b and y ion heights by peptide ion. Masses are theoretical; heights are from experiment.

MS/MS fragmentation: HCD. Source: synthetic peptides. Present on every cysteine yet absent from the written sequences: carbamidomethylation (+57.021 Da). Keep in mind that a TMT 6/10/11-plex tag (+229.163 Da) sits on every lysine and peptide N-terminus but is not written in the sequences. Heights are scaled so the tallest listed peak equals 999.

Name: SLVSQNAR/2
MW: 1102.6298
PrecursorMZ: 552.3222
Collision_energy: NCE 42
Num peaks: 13
175.119 999 y1
246.156 170 y2
317.202 519 b1
360.199 80 y3
430.286 799 b2
529.355 789 b3
575.290 230 y5
616.387 340 b4
674.358 210 y6
744.445 270 b5
787.442 190 y7
858.488 200 b6
929.525 120 b7

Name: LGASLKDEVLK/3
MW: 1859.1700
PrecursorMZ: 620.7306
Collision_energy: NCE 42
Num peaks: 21
343.254 460 b1
376.276 999 y1
400.276 240 b2
471.313 250 b3
489.360 569 y2
514.847 150 b6²⁺
558.345 260 b4
572.361 739 b7²⁺
588.428 320 y3
595.381 100 y6²⁺
636.882 609 b8²⁺
651.924 90 y7²⁺
671.429 150 b5
686.416 300 b9²⁺
695.440 180 y8²⁺
717.471 440 y4
730.958 120 y9²⁺
742.958 100 b10²⁺
759.469 420 y10²⁺
832.498 300 y5
1143.714 40 b7

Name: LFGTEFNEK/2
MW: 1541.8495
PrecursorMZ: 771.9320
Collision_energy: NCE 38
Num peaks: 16
343.254 999 b1
376.276 789 y1
490.323 310 b2
505.318 240 y2
547.344 170 b3
619.361 300 y3
648.392 150 b4
766.430 330 y4
777.434 350 b5
895.472 120 y5
924.503 110 b6
996.520 90 y6
1038.546 120 b7
1053.541 260 y7
1167.588 120 b8
1200.610 360 y8

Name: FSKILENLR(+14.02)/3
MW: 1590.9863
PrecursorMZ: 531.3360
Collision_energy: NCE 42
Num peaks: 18
189.135 999 y1
302.219 100 y2
377.239 200 b1
411.268 370 b3²⁺
416.262 320 y3
464.271 100 b2
467.810 490 b4²⁺
524.352 350 b5²⁺
545.304 120 y4
564.869 50 y7²⁺
588.873 589 b6²⁺
608.385 260 y8²⁺
645.895 629 b7²⁺
658.388 180 y5
702.437 70 b8²⁺
771.472 130 y6
934.613 20 b4
1176.739 20 b6

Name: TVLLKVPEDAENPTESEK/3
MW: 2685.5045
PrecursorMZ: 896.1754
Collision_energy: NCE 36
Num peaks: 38
331.218 250 b1
376.276 400 y1
430.286 275 b2
460.250 100 y6²⁺
505.318 150 y2
507.360 774 b5²⁺
543.370 350 b3
556.894 799 b6²⁺
592.350 475 y3
656.454 250 b4
669.942 200 b8²⁺
721.393 225 y4
727.455 999 b9²⁺
762.974 175 b10²⁺
787.873 25 y12²⁺
822.441 175 y5
827.495 350 b11²⁺
884.516 500 b12²⁺
919.493 849 y6
933.043 25 b13²⁺
983.567 25 b14²⁺
1013.712 275 b5
1016.036 75 y14²⁺
1033.536 275 y7
1048.088 50 b15²⁺
1072.578 75 y15²⁺
1112.781 275 b6
1129.120 75 y16²⁺
1156.125 25 b17²⁺
1162.579 100 y8
1178.654 75 y17²⁺
1233.616 350 y9
1348.643 100 y10
1453.903 50 b9
1574.738 375 y12
1653.983 25 b11
1673.807 50 y13
1768.026 50 b12

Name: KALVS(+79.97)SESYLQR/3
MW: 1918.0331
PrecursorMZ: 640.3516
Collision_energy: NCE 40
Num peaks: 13
175.119 999 y1
294.218 400 b1²⁺
303.178 110 y2
329.736 779 b2²⁺
386.278 829 b3²⁺
416.262 100 y3
435.812 300 b4²⁺
658.465 70 b2
666.357 220 y5
771.549 60 b3
795.400 50 y6
882.432 120 y7
1124.648 130 b6

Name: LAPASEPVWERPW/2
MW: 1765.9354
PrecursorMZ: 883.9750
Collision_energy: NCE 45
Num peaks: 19
205.097 70 y1
302.150 450 y2
343.254 999 b1
414.291 559 b2
458.251 110 y3
511.344 30 b3
582.381 110 b4
587.294 50 y4
669.413 100 b5
773.373 30 y5
798.456 210 b6
895.509 40 b7
969.494 210 y7
994.577 20 b8
1098.537 10 y8
1185.569 30 y9
1256.606 20 y10
1353.659 50 y11
1424.696 30 y12

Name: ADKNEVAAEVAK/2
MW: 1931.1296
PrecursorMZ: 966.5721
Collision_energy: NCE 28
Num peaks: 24
301.207 60 b1
376.276 380 y1
416.234 240 b2
447.313 320 y2
546.381 250 y3
675.424 90 y4
693.885 90 b9²⁺
743.419 130 b10²⁺
746.461 100 y5
758.959 999 y10²⁺
773.492 60 b3
778.938 150 b11²⁺
816.472 220 y11²⁺
817.498 170 y6
916.567 120 y7
1016.578 150 b5
1115.646 70 b6
1159.652 40 y9
1186.683 80 b7
1257.720 60 b8
1386.763 80 b9
1485.831 60 b10
1516.910 70 y10
1556.868 50 b11

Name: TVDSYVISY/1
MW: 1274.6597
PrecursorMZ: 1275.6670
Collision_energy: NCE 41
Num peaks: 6
331.218 380 b1
430.286 160 b2
545.313 999 b3
632.345 519 b4
795.409 210 b5
894.477 40 b6

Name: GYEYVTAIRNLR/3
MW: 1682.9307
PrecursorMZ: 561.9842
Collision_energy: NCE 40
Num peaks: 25
175.119 420 y1
279.677 20 y4²⁺
287.192 70 b1
288.203 60 y2
336.219 30 y5²⁺
371.738 40 y6²⁺
402.246 130 y3
422.262 130 y7²⁺
450.255 240 b2
471.796 20 y8²⁺
553.327 160 y9²⁺
558.347 20 y4
579.298 999 b3
617.849 50 y10²⁺
641.853 70 b9²⁺
671.431 20 y5
698.875 70 b10²⁺
699.380 120 y11²⁺
742.361 629 b4
755.417 110 b11²⁺
841.429 120 b5
843.516 40 y7
942.477 20 b6
1013.514 30 b7
1105.648 10 y9